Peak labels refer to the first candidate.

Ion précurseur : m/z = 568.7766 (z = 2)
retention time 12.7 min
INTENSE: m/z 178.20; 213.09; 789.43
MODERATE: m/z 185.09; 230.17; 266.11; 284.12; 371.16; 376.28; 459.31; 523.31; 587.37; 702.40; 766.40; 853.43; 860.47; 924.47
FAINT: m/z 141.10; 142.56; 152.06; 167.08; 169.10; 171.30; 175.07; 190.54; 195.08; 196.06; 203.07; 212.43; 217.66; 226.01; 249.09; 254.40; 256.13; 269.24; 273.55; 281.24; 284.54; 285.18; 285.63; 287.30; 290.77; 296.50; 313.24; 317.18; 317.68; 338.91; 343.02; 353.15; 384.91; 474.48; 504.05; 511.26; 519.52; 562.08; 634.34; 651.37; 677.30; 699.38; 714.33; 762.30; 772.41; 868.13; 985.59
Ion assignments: 376.28 y1 +K(tmt), 523.31 y2 +M(ox), 651.37 y3 +Q, 766.40 y4 +D, 853.43 y5 +S, 924.47 y6 +A, 511.26 y7²⁺ +P, 213.09 b2 +DP, 284.12 b3 +A, 371.16 b4 +S, 459.31 y2-CH4SO, 587.37 y3-CH4SO, 634.34 y3-NH3, 702.40 y4-CH4SO, 789.43 y5-CH4SO, 860.47 y6-CH4SO, 195.08 b2-H2O, 266.11 b3-H2O, 353.15 b4-H2O, 185.09 a2, 256.13 a3, 230.17 intact tag
Leading candidate: DPASDQM(ox)K(tmt) - almost certain
Molecular formula: C43[13C]4H78N11[15N]O18S
Theoretical neutral mass: 1135.5382 Da
Share of listed intensity explained: 59%

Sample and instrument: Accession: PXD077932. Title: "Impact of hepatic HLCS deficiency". The origin of the sample is Mus musculus. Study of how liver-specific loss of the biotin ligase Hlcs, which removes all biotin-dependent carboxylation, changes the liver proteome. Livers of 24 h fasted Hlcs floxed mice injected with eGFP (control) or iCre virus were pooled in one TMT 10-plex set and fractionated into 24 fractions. Sample details: run type: fraction series; material: liver; genotype: Hlcs floxed; time: 24 h fasted; tmt mix: eGFP-injected control and iCre-injected Hlcs liver knockout; fraction: 19. Proteins were cut into peptides with trypsin. Peptides were fragmented with HCD and the spectra were recorded on Orbitrap Fusion Lumos.